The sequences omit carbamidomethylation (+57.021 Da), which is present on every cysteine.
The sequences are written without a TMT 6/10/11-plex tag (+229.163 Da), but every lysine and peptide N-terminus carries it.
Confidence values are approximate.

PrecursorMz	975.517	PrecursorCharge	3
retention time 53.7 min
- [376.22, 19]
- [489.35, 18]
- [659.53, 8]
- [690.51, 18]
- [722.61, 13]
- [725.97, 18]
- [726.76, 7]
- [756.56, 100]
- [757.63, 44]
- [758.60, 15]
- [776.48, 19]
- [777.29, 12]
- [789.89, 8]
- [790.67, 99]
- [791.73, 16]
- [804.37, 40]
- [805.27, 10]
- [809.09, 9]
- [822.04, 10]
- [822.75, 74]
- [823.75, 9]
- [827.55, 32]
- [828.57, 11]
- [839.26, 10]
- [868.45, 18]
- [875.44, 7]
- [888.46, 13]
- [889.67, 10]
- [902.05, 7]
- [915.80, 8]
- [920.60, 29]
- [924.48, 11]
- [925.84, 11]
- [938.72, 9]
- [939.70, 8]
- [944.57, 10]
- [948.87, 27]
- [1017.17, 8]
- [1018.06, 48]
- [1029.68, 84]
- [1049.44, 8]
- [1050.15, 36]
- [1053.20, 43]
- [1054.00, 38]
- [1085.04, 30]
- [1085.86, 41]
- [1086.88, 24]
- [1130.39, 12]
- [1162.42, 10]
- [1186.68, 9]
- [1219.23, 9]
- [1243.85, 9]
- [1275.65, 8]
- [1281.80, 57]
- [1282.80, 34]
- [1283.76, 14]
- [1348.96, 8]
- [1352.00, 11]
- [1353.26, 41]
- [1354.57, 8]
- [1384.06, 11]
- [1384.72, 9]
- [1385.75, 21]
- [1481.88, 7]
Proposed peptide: EM[+15.9949]CSDAFKAEPVEEAPGIIK
Certainty: 0.99
Formula: C120[13C]12H213N26[15N]3O40S2
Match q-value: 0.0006
Measured neutral mass: 2923.529 Da
Order not fixed by the main ion series: E1-C3, S4-D5, A6-K8, A9-E10, P11-V12
Fragment annotation:
  376.22 y1
  489.35 y2
  659.53 y4
  722.61 b8^2
  756.56 y5
  757.63 y5 iso1
  822.75 b10^2
  827.55 y6
  828.57 y6 iso1
  868.45 b5
  938.72 y7-H2O
  1049.44 b14^2
  1085.04 b15^2
  1085.86 y8
  1130.39 y17^2
  1162.42 b17^2
  1281.80 y10
  1282.80 y10 iso1
  1481.88 y12

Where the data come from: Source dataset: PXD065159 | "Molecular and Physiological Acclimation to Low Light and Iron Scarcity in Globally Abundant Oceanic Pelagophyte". Sample from Pelagomonas calceolata. The study examines how the marine pelagophyte Pelagomonas calceolata acclimates to combined iron and light limitation. Cultures grown at high or low light and iron replete, deplete, or iron-resupplied were sampled at day and night for TMT-labelled proteomics, pooled into five TMT 10-plex sets with internal reference channels and fractionated by high-pH chromatography. Sample details: strain: CCMP1756; material: cells; medium: Aquil synthetic seawater; mixed conditions: iron replete, deplete and resupply at high and low light, day and night, plus pooled reference; fraction: 4. Enzyme used for proteolysis: trypsin. Measured on LTQ Orbitrap Velos (CID). MS2 resolution: low (0.5 m/z tolerance).